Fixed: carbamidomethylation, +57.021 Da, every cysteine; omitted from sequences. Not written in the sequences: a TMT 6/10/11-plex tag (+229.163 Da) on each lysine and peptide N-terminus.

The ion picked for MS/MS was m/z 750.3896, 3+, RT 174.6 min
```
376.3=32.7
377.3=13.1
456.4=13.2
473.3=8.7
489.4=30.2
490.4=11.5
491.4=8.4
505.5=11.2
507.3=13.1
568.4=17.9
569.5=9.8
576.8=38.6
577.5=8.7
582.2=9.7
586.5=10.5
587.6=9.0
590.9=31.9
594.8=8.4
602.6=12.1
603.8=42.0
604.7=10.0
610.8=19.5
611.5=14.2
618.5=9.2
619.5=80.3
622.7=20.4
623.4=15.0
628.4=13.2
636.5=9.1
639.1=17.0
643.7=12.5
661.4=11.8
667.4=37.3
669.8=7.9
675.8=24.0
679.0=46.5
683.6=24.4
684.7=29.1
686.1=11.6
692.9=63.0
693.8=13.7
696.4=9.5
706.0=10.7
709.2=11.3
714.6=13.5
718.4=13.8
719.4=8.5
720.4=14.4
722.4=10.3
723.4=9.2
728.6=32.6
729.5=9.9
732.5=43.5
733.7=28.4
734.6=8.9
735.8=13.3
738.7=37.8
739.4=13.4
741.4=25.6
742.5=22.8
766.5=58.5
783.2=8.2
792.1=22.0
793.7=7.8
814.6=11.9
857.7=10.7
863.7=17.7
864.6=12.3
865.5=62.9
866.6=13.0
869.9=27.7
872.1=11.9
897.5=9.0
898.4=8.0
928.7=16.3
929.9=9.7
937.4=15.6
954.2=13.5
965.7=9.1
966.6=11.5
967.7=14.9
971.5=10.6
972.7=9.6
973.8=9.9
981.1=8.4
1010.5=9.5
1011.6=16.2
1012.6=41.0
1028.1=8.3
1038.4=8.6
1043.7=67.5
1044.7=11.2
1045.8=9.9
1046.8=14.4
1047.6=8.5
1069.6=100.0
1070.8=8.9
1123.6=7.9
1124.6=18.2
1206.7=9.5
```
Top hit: LILNMNDHGFVVCAFNR (very high, 99%)
Modifications: only the fixed ones; Molecular formula: C97[13C]4H158N27[15N]O26S2; Calculated mass: 2248.1448 Da; Share of listed intensity explained: 44%; Backbone bonds with an ion: 14 of 16; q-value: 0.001; Source protein: 6-phosphogluconate dehydrogenase, decarboxylating (PGD, P52209); Taxon: Homo sapiens; Observed mass: 2248.147 Da
Marked peaks: 667.4 y5+; 766.5 y6+; 865.5 y7+; 1012.6 y8+; 1069.6 y9+; 1206.7 y10+; 603.8 y10++; 661.4 y11++; 718.4 y12++; 897.5 y15++; 954.2 y16++; 456.4 b2+; 683.6 b4+; 814.6 b5+; 928.7 b6+; 1043.7 b7+; 590.9 b8++; 619.5 b9++; 692.9 b10++; 792.1 b12++; 872.1 b13++; 981.1 b15++; 1038.4 b16++; 489.4 y4-H2O+; 490.4 y4-H2O+ iso1; 866.6 y7+ iso1; 929.9 b6+ iso1; 1044.7 b7+ iso1; 1070.8 y9+ iso1

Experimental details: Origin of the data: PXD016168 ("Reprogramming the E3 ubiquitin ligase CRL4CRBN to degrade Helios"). Organism of origin: Homo sapiens. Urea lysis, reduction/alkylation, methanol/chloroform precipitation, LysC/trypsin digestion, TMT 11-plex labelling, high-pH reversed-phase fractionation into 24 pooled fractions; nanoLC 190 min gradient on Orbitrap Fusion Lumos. Sample conditions: run type: fraction series; strain: Jurkat; material: cells; health: T-cell acute lymphoblastic leukemia cell line; time: 4 hours; tmt channels: vehicle (DMSO) x3, ALV1 1 µM, ALV2 1 µM; fraction: 11. Protein digestion was performed with trypsin. Mass spectrometer: Orbitrap Fusion Lumos. Fragmentation method: CID. Fragments were measured at unit resolution, so match them within 0.5 m/z.